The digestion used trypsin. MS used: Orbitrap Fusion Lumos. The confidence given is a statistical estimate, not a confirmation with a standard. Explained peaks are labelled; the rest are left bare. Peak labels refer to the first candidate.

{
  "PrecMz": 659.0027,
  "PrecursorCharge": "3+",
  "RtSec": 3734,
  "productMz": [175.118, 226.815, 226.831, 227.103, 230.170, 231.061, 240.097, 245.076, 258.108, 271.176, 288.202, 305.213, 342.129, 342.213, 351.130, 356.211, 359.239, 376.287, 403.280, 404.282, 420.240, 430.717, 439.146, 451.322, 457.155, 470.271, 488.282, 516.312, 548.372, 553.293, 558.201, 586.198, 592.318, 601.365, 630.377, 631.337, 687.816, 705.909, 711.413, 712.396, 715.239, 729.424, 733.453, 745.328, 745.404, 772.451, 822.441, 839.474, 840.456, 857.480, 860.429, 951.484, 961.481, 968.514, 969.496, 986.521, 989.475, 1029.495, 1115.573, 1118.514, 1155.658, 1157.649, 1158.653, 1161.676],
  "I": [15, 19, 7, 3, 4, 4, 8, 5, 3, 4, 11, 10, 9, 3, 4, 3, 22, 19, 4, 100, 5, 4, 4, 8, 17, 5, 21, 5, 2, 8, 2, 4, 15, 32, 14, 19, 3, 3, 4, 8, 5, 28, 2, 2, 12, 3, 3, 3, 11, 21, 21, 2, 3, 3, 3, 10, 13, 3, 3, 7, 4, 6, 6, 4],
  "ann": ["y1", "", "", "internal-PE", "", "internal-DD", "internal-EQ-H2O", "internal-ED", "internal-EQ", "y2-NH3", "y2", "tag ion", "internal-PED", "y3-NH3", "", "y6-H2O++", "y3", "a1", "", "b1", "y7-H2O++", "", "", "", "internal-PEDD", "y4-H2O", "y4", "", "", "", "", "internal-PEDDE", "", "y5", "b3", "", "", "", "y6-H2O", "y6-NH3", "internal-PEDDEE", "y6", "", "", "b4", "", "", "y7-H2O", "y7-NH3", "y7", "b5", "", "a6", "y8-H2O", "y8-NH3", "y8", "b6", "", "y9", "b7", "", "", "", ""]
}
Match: [+304.2071]-VPEDDEEQQLEALR
Assignment confidence: 0.99
Competing matches: -
Precursor error: -0.2 ppm
Share of listed intensity explained: 77%
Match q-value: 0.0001
Observed mass: 1973.986 Da
Stretches of unproven order: P2-E3